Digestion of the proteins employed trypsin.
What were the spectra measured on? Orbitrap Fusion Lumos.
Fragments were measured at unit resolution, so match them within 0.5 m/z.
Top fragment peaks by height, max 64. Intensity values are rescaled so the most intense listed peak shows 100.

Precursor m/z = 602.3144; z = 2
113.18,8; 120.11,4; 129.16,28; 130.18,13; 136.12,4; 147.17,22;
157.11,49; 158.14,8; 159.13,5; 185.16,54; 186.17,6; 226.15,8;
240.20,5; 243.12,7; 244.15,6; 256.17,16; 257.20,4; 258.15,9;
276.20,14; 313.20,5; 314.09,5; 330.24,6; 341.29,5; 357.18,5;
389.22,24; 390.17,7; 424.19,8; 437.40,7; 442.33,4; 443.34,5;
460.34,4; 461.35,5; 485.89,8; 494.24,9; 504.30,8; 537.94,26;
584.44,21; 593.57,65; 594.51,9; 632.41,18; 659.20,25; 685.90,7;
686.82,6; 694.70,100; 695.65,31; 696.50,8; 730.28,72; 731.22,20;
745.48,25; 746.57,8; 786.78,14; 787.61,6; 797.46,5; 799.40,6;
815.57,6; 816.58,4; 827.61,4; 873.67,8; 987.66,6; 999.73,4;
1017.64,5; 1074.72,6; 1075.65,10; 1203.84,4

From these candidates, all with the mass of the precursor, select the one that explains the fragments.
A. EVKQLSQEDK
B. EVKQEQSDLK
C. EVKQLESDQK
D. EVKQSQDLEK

EVKQSQDLEK, listed as D.

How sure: 0.99
Ion assignments: {"y1": 147.17, "y2": 276.20, "y3": 389.22, "y4": 504.30, "y5": 632.41, "y7++": 424.19, "y9": 1074.72, "y9++": 537.94, "b3": 357.18, "b7": 815.57, "y1-H2O": 129.16, "y2-H2O": 258.15, "b7-H2O": 797.46, "p-H2O++": 593.57, "y3 iso1": 390.17}